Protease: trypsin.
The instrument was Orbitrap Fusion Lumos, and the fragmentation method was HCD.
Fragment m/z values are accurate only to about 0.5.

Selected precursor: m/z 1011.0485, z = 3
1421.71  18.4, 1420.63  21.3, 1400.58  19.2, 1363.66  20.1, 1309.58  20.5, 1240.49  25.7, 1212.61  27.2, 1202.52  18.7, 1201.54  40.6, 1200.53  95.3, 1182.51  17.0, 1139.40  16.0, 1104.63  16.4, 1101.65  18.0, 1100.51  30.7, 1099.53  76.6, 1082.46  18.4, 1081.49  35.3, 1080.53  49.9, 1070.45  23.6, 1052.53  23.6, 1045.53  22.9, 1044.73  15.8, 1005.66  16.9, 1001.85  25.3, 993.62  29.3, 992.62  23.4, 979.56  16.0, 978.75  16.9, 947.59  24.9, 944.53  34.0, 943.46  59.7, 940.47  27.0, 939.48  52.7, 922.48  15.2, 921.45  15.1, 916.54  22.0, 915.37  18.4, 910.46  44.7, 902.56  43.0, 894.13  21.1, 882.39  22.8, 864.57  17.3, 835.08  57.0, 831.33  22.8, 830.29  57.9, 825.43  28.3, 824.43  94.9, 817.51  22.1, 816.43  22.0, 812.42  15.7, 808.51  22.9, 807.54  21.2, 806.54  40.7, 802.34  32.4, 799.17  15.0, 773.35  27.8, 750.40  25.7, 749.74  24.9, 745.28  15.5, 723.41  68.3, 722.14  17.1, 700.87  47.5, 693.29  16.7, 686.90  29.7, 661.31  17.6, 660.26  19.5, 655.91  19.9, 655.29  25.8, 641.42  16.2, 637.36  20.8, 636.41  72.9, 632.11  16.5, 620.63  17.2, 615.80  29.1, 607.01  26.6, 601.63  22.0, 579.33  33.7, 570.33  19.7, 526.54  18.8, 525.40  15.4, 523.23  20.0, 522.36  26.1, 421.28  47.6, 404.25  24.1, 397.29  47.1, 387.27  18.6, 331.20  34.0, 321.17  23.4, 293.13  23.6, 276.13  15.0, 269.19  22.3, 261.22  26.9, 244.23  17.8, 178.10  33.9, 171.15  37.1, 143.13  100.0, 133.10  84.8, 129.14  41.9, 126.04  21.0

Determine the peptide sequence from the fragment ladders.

The precursor, m/z 1011.0485 with charge state 3+, has neutral mass 3030.124 Da.

y ladder (C-terminus first), start = water + proton (19.018):
y2 261.22: +242.20 = a gap, perhaps E + L/I, or K/Q + N
y3 421.28: +160.06 = C(+57.02)
y4 522.36: +101.08 = T
y5 579.33: +56.97 = G
y6 636.41: +57.08 = G
y7 723.41: +87.00 = S
y8 824.43: +101.02 = T
y9 939.48: +115.05 = D
y10 1099.53: +160.05 = C(+57.02)
y11 1200.53: +101.00 = T
y12 1363.66: +163.13 = Y
y13 1420.63: +56.97 = G
End of the y ladder to MH+: 1610.50 = an unassigned stretch

With a proton (1.007) as the starting point, the b ladder from the N-terminus reads:
b2 171.15: +170.14 = a gap, perhaps A + V, or G + L/I
b3 331.20: +160.05 = C(+57.02)
b 693.29: +362.09 = an unassigned stretch
b 830.29: +137.00 = H
b 943.46: +113.17 = L/I
b 1080.53: +137.07 = H
b 1240.49: +159.96 = C(+57.02)
b 1400.58: +160.09 = C(+57.02)

From b 1400.58, y 1420.63 and the neutral mass: 210.93 = a gap, perhaps N + P

From these steps alone: [170.14]C(+57.02)[362.09]HLHC(+57.02)C(+57.02)[210.93]GYTC(+57.02)DTSGGTC(+57.02)[242.20]. I and L are not distinguished.

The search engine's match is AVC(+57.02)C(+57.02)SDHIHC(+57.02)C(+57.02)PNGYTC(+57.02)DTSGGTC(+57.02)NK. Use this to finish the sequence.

The gap of 170.14 is AV, calculated 170.106.
The gap of 362.09 is C(+57.02)SD, calculated 362.090.
The gap of 210.93 is PN, calculated 211.096.
The gap of 242.20 is NK, calculated 242.138.
Peptide mass: 3030.124 Da (calculated).

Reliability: 0.99
Identified fragments: 129.14 [y1-H2O] | 143.13 [a2] | 171.15 [b2] | 244.23 [y2-NH3] | 261.22 [y2] | 331.20 [b3] | 404.25 [y3-NH3] | 421.28 [y3] | 522.36 [y4] | 579.33 [y5] | 636.41 [y6] | 637.36 [y6 iso1] | 693.29 [b6] | 700.87 [b11++] | 723.41 [y7] | 806.54 [b13++] | 816.43 [y15++] | 824.43 [y8] | 825.43 [y8 iso1] | 830.29 [b7] | 831.33 [b7 iso1] | 835.08 [b14++] | 916.54 [b15++] | 921.45 [y9-H2O] | 922.48 [y9-NH3] | 939.48 [y9] | 940.47 [y9 iso1] | 943.46 [b8] | 944.53 [b8 iso1] | 1052.53 [a9] | 1080.53 [b9] | 1081.49 [b9 iso1] | 1099.53 [y10] | 1100.51 [y10 iso1] | 1104.63 [b18++] | 1182.51 [y11-H2O] | 1200.53 [y11] | 1201.54 [y11 iso1] | 1240.49 [b10] | 1363.66 [y12] | 1400.58 [b11] | 1420.63 [y13] | 1421.71 [y13 iso1]